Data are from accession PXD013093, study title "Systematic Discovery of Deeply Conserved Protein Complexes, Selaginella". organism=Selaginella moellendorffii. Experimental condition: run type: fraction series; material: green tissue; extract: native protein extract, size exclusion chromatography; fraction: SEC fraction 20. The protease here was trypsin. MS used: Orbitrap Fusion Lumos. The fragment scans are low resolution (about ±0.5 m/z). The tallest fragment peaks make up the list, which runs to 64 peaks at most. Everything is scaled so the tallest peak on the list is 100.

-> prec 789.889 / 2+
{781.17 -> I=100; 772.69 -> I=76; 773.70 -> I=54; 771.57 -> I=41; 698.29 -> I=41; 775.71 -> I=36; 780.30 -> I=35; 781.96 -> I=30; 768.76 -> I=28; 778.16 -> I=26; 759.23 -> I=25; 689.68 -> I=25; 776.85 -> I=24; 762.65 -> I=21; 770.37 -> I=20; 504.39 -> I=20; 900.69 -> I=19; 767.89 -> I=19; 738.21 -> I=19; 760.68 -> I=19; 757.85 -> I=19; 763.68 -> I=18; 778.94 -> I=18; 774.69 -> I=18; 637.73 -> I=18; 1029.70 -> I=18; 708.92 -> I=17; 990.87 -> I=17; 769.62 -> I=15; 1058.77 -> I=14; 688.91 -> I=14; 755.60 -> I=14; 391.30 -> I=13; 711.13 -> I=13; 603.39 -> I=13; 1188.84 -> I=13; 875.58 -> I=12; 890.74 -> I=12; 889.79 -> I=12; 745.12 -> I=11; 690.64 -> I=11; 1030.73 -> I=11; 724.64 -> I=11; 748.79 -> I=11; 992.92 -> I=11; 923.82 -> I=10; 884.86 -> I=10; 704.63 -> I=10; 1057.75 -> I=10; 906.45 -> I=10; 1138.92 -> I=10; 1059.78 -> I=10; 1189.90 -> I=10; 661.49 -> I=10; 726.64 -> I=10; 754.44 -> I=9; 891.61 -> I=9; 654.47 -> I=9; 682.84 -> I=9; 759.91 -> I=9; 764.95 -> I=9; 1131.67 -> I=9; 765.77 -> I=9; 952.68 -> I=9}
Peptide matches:
1. ALQEM[Oxidation]TNATVIDEK | 99%
Modified residues: oxidation on M5 | Formula: C65H111N17O26S | Matched intensity: 20% | Bond coverage: 7 of 13 | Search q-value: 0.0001 | Protein match: Signal recognition particle 54 kDa protein (SELMODRAFT_158663, D8SVD6) | Position in protein: 13-26 | Observed mass: 1577.763 Da | Order not fixed by the main ion series: Q3-N7, D12-K14
Peaks accounted for: 781.17 -> prec-H2O^2, 698.29 -> y12^2, 775.71 -> y7, 504.39 -> y4, 391.30 -> y3, 603.39 -> y5, 875.58 -> b8, 754.44 -> y13^2